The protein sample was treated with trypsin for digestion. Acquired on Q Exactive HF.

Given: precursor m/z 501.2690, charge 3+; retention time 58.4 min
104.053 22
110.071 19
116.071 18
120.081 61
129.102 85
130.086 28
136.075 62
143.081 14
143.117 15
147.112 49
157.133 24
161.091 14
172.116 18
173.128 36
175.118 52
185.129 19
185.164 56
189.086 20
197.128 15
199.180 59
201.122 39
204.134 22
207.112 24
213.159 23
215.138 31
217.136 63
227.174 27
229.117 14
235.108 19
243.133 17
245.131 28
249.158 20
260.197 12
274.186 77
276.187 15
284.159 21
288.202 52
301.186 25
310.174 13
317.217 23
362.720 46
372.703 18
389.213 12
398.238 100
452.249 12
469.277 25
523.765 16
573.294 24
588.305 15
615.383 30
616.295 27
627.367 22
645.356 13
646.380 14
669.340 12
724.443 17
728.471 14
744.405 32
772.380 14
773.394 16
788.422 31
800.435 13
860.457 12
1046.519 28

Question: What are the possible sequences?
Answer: STLIDTAAIM(+15.99)APPGK [0.99]

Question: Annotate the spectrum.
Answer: 104.053 -> imm(M); 129.102 -> y1-H2O; 130.086 -> y1-NH3; 147.112 -> y1; 161.091 -> a2; 189.086 -> b2; 204.134 -> y2; 284.159 -> b3-H2O; 301.186 -> y3; 398.238 -> y4; 452.249 -> y5-NH3; 469.277 -> y5; 773.394 -> b8; 800.435 -> y8

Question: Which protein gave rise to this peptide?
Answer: LIM zinc-binding domain-containing protein (A0A7M6W5M8), residues 203 to 217 (not unique: other genes encoding it, 1).

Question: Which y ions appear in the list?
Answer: y1, y2, y3, y4, y5 and y8.

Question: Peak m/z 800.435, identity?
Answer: m/z 800.435 is y8: the last 8 residues (AIMAPPGK), charge 1+.